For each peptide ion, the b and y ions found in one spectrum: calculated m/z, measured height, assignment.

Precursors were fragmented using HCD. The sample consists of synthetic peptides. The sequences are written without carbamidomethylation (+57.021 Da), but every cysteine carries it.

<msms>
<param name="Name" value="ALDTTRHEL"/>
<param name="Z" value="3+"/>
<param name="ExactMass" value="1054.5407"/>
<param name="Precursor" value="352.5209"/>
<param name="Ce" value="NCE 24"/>
<mz_values>132.102 185.128 261.145 328.180 378.704 398.203 398.209 436.217 492.759 554.305 655.352 756.400 871.427</mz_values>
<intensity_values>2.6 6.7 1.4 2.0 15.2 2.2 2.2 100.0 49.3 1.8 7.3 6.2 5.6</intensity_values>
<ion>"y1" "b2" "y2" "y5++" "y6++" "y3" "b7++" "y7++" "y8++" "y4" "y5" "y6" "y7"</ion>
</msms>

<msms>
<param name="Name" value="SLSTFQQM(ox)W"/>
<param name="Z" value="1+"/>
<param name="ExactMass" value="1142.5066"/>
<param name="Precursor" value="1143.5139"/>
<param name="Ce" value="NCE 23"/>
<mz_values>205.097 352.133 480.191 536.271 608.250 664.330 755.318 792.389 856.366 939.424 943.398</mz_values>
<intensity_values>6.4 11.2 89.3 7.4 65.6 24.4 43.7 74.1 35.9 100.0 55.4</intensity_values>
<ion>"y1" "y2" "y3" "b5" "y4" "b6" "y5" "b7" "y6" "b8" "y7"</ion>
</msms>

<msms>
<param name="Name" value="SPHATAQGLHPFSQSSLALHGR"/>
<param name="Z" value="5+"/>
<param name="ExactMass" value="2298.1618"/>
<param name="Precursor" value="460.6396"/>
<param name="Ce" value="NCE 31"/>
<mz_values>175.119 185.103 232.140 241.645 247.622 277.164 283.140 322.151 333.706 347.169 369.199 377.222 393.188 420.738 482.283 494.236 536.286 553.320 565.273 622.812 650.344 730.357 753.437 840.469 863.437 1000.496 1055.559</mz_values>
<intensity_values>29.8 17.5 29.2 14.0 4.8 23.9 24.6 9.9 17.5 4.9 64.7 18.5 14.5 20.3 60.1 16.1 9.7 100.0 17.5 8.3 19.2 4.0 17.2 15.4 4.1 3.5 8.1</intensity_values>
<ion>"y1" "y3++" "y2" "y4++" "b5++" "y5++" "b6++" "b3" "y6++" "b7++" "y3" "y7++" "b4" "y8++" "y4" "b5" "y15+++" "y5" "b6" "b12++" "y12++" "b14++" "y7" "y8" "b9" "b10" "y10"</ion>
</msms>

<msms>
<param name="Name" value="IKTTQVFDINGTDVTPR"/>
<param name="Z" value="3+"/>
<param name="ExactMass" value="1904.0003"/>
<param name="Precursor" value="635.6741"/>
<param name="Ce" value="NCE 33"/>
<mz_values>175.119 242.186 272.172 286.674 343.234 373.219 467.256 472.288 572.340 587.315 671.409 688.362 745.384 817.425 818.477 859.427 933.504 972.511 1046.588 1087.538</mz_values>
<intensity_values>20.8 21.2 33.6 3.9 5.3 55.5 18.6 79.5 14.7 100.0 41.3 33.9 99.4 5.8 10.0 82.9 87.2 11.6 12.5 13.1</intensity_values>
<ion>"y1" "b2" "y2" "b5++" "b3" "y3" "b8++" "y4" "b5" "y5" "b6" "y6" "y7" "b15++" "b7" "y8" "b8" "y9" "b9" "y10"</ion>
</msms>

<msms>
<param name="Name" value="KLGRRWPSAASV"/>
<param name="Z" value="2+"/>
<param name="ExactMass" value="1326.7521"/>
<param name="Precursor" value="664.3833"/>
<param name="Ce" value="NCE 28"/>
<mz_values>118.086 205.118 526.809 531.277 543.794 562.328 600.336 611.410 717.357 797.489 873.458</mz_values>
<intensity_values>40.1 68.9 48.8 78.2 27.9 70.5 71.5 69.3 100.0 40.1 34.9</intensity_values>
<ion>"y1" "y2" "b9++" "y6" "y10++" "b10++" "y11++" "b5" "y7" "b6" "y8"</ion>
</msms>

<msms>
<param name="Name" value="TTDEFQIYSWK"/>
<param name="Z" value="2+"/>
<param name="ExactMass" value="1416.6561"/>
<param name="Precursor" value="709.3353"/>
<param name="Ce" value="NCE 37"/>
<mz_values>147.113 203.103 318.130 333.192 420.224 447.172 583.287 594.241 696.372 722.299 824.430 971.499 1100.541 1215.568</mz_values>
<intensity_values>41.8 46.6 26.5 70.2 95.4 13.1 100.0 3.2 47.5 1.1 21.6 31.1 10.5 18.3</intensity_values>
<ion>"y1" "b2" "b3" "y2" "y3" "b4" "y4" "b5" "y5" "b6" "y6" "y7" "y8" "y9"</ion>
</msms>

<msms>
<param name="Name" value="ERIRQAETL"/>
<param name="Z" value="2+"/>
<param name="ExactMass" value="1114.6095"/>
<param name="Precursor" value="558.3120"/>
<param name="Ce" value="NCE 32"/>
<mz_values>132.102 233.150 278.172 286.151 342.201 377.720 442.241 492.765 493.791 555.336 717.389 830.473</mz_values>
<intensity_values>19.2 42.1 7.2 8.1 10.7 5.1 51.4 45.1 100.0 8.2 7.7 24.5</intensity_values>
<ion>"y1" "y2" "b4++" "b2" "b5++" "b6++" "b7++" "b8++" "y8++" "b4" "y6" "y7"</ion>
</msms>

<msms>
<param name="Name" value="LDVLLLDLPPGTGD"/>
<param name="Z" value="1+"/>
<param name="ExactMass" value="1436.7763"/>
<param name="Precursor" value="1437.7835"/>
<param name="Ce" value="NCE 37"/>
<mz_values>134.045 191.066 229.118 292.114 328.187 349.135 441.271 446.188 543.241 554.355</mz_values>
<intensity_values>1.3 7.6 22.0 8.8 56.8 4.8 22.1 70.2 100.0 6.9</intensity_values>
<ion>"y1" "y2" "b2" "y3" "b3" "y4" "b4" "y5" "y6" "b5"</ion>
</msms>